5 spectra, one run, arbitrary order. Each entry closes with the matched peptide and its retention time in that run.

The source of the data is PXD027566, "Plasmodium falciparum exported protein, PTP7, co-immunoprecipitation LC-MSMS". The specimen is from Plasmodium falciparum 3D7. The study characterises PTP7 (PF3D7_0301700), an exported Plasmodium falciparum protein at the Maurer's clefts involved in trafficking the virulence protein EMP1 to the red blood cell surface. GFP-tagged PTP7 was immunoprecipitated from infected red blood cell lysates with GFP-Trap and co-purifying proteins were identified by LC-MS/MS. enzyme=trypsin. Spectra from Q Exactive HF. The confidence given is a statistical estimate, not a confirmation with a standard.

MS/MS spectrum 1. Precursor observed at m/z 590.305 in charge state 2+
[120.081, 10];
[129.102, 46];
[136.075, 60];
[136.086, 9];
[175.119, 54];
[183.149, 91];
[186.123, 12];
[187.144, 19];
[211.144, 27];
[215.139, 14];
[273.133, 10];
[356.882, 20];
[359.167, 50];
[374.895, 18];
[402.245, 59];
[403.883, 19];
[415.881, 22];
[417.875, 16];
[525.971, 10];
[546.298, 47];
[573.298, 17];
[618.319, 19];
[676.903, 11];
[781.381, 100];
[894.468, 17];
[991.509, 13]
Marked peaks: y1 +R at 175.119, y3 +NL at 402.245, y5 +TN[Deamidated] at 618.319, y6 +Y at 781.381, y7 +I at 894.468, y8 +P at 991.509, int(PI-CO) at 183.149, int(PI) at 211.144, Imm-Y at 136.075
Sequence: STPIYTN[Deamidated]NLR
Confidence in the match: 0.95
RT: 29.4 min

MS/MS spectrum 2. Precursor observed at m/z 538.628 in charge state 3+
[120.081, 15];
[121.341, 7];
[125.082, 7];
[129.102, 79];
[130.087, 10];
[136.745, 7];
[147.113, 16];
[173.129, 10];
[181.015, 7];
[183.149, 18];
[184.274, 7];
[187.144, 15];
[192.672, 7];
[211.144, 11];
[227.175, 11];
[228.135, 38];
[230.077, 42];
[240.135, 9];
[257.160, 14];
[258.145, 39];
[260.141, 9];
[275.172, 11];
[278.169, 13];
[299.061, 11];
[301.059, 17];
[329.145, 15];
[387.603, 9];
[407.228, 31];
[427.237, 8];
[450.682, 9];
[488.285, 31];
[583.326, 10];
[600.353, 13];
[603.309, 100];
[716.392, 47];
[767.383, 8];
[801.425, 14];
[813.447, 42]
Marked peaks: y1 +K at 147.113, y2 +Q at 275.172, y4 +NV at 488.285, y5 +N[Deamidated] at 603.309, y6 +L at 716.392, y7 +P at 813.447, y7++ at 407.228, b2 +MK at 260.141, b5 +LNI at 600.353, b7 +SN at 801.425, y1-H2O at 129.102, y1-NH3 at 130.087, y2-H2O at 257.160, y2-NH3 at 258.145, b5-NH3 at 583.326, int(PL-CO) at 183.149, int(PL) at 211.144, int(LN) at 228.135, int(N[Deamidated]N) at 230.077, int(N[Deamidated]NV) at 329.145
Sequence: MKLNISNPLN[Deamidated]NVQK
Confidence in the match: 0.95
Also possible: MKLNISNPLNN[Deamidated]VQK [0.05]
RT: 34.7 min

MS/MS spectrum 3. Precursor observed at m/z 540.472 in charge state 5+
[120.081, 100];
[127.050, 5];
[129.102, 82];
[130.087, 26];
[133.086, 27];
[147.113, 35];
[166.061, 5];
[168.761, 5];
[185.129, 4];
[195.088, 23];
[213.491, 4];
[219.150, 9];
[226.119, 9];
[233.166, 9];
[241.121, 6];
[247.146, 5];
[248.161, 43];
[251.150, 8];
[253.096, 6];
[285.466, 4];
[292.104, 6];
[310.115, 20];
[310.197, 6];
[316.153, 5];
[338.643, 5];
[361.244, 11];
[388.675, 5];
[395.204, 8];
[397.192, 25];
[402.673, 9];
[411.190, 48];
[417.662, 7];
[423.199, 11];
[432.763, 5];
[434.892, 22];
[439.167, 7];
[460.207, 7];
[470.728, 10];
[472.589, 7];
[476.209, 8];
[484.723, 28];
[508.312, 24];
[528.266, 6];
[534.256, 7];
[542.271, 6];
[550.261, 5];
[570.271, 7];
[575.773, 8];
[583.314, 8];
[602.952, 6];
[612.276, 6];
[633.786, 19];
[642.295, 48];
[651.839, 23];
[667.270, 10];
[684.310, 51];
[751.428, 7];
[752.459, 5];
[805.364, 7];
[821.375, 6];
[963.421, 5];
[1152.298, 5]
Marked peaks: y1 +K at 147.113, y2 +T at 248.161, y3 +I at 361.244, y4 +F at 508.312, y6 +DK at 751.428, y6+++ at 251.150, y7++ +L at 432.763, y10++ +DGE at 583.314, y11++ +H at 651.839, y11+++ at 434.892, y12+++ +I at 472.589, b2 +HG at 195.088, b3 +D at 310.115, b4 +L at 423.199, b5 +F at 570.271, b6 +N at 684.310, b7 +H at 821.375, b7++ at 411.190, b8++ +F at 484.723, b9++ +V at 534.256, b11++ +TD at 642.295, b14+++ +IHD at 550.261, b16+++ +GE at 612.276, y1-H2O at 129.102, y1-NH3 at 130.087, y5-NH3++ at 310.197, b3-H2O at 292.104, b7-NH3++ at 402.673, b8-NH3++ at 476.209, b10-H2O++ at 575.773, b11-NH3++ at 633.786, a4 at 395.204, a5 at 542.271, int(FV-CO) at 219.150, int(FV) at 247.146, int(HD) at 253.096, int(VTD) at 316.153, Imm-F at 120.081
Sequence: HGDLFNHFVTDIHDGELDKFITK
Confidence in the match: 0.99
RT: 43.4 min

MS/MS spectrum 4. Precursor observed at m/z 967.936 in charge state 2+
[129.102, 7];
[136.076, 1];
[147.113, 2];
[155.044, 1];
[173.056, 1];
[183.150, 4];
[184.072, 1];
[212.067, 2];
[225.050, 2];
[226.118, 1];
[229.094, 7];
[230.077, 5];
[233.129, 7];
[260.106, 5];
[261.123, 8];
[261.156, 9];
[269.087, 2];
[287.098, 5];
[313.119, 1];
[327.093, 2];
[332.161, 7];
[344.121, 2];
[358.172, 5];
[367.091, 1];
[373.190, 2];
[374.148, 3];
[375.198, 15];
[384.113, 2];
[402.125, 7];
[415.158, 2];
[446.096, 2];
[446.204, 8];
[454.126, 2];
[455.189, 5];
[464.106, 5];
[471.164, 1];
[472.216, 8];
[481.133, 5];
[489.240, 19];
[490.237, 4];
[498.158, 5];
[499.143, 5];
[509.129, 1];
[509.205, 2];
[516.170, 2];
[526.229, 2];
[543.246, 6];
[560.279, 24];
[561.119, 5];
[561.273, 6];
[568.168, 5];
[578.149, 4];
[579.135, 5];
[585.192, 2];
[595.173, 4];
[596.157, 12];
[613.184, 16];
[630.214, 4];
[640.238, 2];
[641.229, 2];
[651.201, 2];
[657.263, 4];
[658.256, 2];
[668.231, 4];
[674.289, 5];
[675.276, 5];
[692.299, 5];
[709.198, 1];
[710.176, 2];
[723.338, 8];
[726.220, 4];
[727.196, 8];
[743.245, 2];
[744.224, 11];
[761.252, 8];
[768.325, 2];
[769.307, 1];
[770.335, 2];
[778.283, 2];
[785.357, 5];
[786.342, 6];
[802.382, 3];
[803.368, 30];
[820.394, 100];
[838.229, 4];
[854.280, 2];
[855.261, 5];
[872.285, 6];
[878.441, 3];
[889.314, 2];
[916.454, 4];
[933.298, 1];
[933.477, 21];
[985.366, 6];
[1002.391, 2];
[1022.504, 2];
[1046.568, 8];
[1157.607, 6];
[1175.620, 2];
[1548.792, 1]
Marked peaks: y1 +K at 147.113, y2 +N at 261.156, y3 +N at 375.198, y4 +N at 489.240, y5 +A at 560.279, y6 +Y at 723.338, y7 +P at 820.394, y8 +L at 933.477, y9 +L at 1046.568, b2 +N[Deamidated]G at 173.056, b3 +N at 287.098, b4 +D at 402.125, b5 +N at 516.170, b6 +N at 630.214, b7 +M at 761.252, b8 +Q at 889.314, b9 +L at 1002.391, y1-H2O at 129.102, y3-NH3 at 358.172, y4-NH3 at 472.216, y5-NH3 at 543.246, y7-NH3 at 803.368, y8-NH3 at 916.454, b2-H2O at 155.044, b3-H2O at 269.087, b4-H2O at 384.113, b5-H2O at 498.158, b5-NH3 at 499.143, b6-NH3 at 613.184, b7-H2O at 743.245, b7-NH3 at 744.224, b8-NH3 at 872.285, b9-NH3 at 985.366, int(NN) at 229.094, int(ND) at 230.077, int(PY-CO) at 233.129, int(MQ) at 260.106, int(PY) at 261.123, int(PYA) at 332.161, int(NDN) at 344.121, int(MQL) at 373.190, int(NMQ) at 374.148, int(PYAN) at 446.204, int(PYANNN) at 674.289, Imm-Y at 136.076
Sequence: N[Deamidated]GNDNNMQLLPYANNNK
Confidence in the match: 0.95
RT: 40.2 min

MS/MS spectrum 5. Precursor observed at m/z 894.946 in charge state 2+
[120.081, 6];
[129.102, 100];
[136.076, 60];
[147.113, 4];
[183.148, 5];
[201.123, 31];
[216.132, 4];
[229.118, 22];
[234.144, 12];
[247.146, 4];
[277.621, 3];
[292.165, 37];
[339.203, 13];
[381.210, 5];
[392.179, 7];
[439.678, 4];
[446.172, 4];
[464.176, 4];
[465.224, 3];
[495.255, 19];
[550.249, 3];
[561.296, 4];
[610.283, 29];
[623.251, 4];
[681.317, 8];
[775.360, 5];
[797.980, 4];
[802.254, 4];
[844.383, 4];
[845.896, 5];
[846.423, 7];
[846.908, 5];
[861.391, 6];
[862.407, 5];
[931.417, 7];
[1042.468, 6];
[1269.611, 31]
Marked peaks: y1 +K at 147.113, y2 +S at 234.144, y3 +F at 381.210, y4 +N at 495.255, y5 +N[Deamidated] at 610.283, y6 +A at 681.317, y7 +Y at 844.383, y8 +S at 931.417, y11 +PIQ at 1269.611, b2 +DI at 229.118, b3 +Y at 392.179, y1-H2O at 129.102, y2-H2O at 216.132, a2 at 201.123, int(YK) at 292.165, int(PIQ) at 339.203, int(YAN[Deamidated]N) at 464.176, Imm-F at 120.081, Imm-Y at 136.076
Sequence: DIYKPIQSYAN[Deamidated]NFSK
Confidence in the match: 0.95
RT: 35.9 min